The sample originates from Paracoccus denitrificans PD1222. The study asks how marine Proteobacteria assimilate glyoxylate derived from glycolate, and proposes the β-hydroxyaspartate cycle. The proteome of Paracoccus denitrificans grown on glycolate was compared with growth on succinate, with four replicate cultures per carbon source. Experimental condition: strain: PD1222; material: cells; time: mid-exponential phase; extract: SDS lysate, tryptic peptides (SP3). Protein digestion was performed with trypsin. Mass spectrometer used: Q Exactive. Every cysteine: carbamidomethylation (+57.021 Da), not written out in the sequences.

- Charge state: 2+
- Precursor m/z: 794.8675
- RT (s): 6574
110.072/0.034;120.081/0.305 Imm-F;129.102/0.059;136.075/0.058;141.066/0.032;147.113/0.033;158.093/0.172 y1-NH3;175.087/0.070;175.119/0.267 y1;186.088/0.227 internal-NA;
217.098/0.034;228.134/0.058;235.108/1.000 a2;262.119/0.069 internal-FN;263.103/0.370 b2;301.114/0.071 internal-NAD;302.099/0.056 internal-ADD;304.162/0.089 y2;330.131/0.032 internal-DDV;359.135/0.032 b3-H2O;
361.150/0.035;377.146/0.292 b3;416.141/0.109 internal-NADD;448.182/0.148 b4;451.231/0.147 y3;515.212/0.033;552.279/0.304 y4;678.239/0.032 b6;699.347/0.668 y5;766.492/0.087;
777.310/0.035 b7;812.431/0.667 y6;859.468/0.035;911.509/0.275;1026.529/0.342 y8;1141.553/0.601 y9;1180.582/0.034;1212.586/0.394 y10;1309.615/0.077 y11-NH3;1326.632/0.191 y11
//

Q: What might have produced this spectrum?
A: DFNADDVIFTFER (prob. 99%)

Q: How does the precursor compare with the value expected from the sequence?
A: Calculated m/z 794.8675 implies an error of -0.1 ppm.

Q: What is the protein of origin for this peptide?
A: Extracellular solute-binding protein, family 5 (Pden_1671, A1B2M4), residues 112 to 124.

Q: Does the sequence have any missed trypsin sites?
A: Missed sites: 0.

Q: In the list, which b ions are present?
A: b2, b3, b4, b6 and b7.